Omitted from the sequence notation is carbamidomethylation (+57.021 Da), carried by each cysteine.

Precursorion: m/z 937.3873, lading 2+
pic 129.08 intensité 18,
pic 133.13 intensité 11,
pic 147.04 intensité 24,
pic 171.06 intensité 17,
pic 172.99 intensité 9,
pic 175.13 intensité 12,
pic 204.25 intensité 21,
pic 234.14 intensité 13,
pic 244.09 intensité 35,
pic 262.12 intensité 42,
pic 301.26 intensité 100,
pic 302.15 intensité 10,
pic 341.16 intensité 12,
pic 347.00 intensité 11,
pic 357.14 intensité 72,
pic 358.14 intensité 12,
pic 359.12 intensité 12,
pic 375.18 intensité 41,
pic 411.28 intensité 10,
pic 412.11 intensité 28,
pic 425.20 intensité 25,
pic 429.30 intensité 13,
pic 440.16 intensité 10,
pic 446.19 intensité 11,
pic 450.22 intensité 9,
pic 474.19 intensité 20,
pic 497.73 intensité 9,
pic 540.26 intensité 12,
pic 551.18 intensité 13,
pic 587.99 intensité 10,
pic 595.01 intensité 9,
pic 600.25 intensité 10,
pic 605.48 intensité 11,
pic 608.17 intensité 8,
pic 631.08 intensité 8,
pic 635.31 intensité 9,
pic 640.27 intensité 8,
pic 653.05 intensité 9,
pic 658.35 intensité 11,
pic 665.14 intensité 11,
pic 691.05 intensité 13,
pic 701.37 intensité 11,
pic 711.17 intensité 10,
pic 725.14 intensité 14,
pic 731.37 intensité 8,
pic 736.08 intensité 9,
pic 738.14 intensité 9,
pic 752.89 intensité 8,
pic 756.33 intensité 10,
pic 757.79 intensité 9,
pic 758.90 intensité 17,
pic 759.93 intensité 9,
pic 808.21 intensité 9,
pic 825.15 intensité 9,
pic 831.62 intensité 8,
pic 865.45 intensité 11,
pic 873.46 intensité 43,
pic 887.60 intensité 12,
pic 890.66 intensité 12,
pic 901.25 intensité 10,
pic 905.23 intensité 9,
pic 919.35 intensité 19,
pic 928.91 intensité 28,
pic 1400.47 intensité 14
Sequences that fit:
1. CTLVNCTCECFQPGK, 99%
Modifications: only the fixed ones; Calculated monoisotopic mass: 1872.7627 Da; Error: -1.4 ppm; Share of listed intensity explained: 47%; Cleavages seen: 8 of 14; Protein match: Zinc finger protein basonuclin-2 (Bnc2, Q8BMQ3); Protein positions: 142-156; Organism: Mus musculus
Assigned peaks: y3 = 301.26 | b3-H2O = 357.14 | b2 = 262.12 | b3 = 375.18 | b2-H2O = 244.09 | y1 = 147.04 | y2 = 204.25 | b4 = 474.19 | y1-H2O = 129.08 | y11 = 1400.47 | y4 = 429.30 | a2 = 234.14 | b3-H2O 13C = 358.14 | a1 = 133.13 | y7 = 865.45 | a3 = 347.00 | a4 = 446.19 | y4-H2O = 411.28 | b6-NH3 = 731.37

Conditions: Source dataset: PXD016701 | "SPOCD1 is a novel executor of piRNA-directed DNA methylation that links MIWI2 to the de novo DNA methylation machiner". Taxonomy: Mus musculus. Sample details: material: foetal testis; time: embryonic day 16.5; genotype: Spocd1 HA-tagged (Spocd1HA/+); treatment: benzonase; extract: anti-HA immunoprecipitation. Digestion enzyme: trypsin. Spectra were acquired by HCD fragmentation; the instrument was Orbitrap Fusion Lumos. The fragment scans are low resolution (about ±0.5 m/z).